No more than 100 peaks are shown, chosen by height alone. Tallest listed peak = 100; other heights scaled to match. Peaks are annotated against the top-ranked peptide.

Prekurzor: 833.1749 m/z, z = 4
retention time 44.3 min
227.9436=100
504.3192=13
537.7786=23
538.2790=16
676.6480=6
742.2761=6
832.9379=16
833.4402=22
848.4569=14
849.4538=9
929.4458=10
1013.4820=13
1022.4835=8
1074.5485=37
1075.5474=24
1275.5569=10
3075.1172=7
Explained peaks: 504.32 y(4)+; 537.78 y(10)++; 538.28 y(10)++ 13C; 848.46 y(8)+; 849.45 y(8)+ 13C; 929.45 b(16)++; 1013.48 b(18)-H2O++; 1022.48 b(18)++; 1074.55 y(10)+; 1075.55 y(10)+ 13C; 1275.56 b(11)+
Proposed peptide: TASDFISKM[Oxidation]DYPKQTQVSVLPEGGETPLFK
Assignment confidence: toss-up
Precursor neutral mass: 3328.670 Da

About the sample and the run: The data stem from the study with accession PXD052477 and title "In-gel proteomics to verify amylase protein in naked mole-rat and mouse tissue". Species in the dataset: Mus musculus and Heterocephalus glaber. The enzyme used for digestion was trypsin. These are HCD spectra acquired on Orbitrap Exploris 480.